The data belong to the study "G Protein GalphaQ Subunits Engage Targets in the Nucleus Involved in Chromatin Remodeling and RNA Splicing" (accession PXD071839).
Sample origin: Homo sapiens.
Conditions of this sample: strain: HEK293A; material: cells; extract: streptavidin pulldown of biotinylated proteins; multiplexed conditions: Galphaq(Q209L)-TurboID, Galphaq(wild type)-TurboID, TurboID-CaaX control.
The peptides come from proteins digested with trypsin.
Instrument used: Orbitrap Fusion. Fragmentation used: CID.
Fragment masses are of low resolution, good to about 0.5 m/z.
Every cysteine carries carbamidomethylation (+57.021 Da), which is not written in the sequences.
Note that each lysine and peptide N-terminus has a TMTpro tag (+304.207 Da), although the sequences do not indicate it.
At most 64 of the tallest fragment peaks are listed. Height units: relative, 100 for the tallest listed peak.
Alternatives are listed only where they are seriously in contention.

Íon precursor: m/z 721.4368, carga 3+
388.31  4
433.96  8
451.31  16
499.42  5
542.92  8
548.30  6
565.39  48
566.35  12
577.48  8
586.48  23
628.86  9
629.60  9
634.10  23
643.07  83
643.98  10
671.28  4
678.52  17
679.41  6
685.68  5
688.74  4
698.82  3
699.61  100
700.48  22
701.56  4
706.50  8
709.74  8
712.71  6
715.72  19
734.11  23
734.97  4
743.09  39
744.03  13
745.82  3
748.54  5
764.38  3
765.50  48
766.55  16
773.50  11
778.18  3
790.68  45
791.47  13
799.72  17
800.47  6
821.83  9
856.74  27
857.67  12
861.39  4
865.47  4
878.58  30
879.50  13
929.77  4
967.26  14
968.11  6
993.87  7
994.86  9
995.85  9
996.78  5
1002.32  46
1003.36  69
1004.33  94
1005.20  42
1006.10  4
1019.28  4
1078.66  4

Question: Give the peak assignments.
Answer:
* 433.96 = b2++
* 451.31 = y1
* 499.42 = b3++
* 542.92 = b4++
* 565.39 = y2
* 566.35 = y2 13C
* 586.48 = b5++
* 634.10 = b6-H2O++
* 643.07 = b6++
* 678.52 = y3
* 679.41 = y3 13C
* 699.61 = b7++
* 715.72 = precursor-H2O+++
* 734.11 = b8-H2O++
* 743.09 = b8++
* 748.54 = y4-NH3
* 765.50 = y4
* 766.55 = y4 13C
* 790.68 = b9-H2O++
* 799.72 = b9++
* 856.74 = b10++
* 878.58 = y5
* 879.50 = y5 13C
* 1078.66 = y7

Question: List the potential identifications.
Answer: KEMSSIISLNK (confidence 99%)

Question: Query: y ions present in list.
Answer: y1, y2, y3, y4, y5 and y7.

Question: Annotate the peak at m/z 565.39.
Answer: At m/z 565.39 the ion is y2, which denotes the last 2 residues (NK), charge 1+.

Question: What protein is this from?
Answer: Centromere protein F (CENPF, P49454), residues 956 to 966.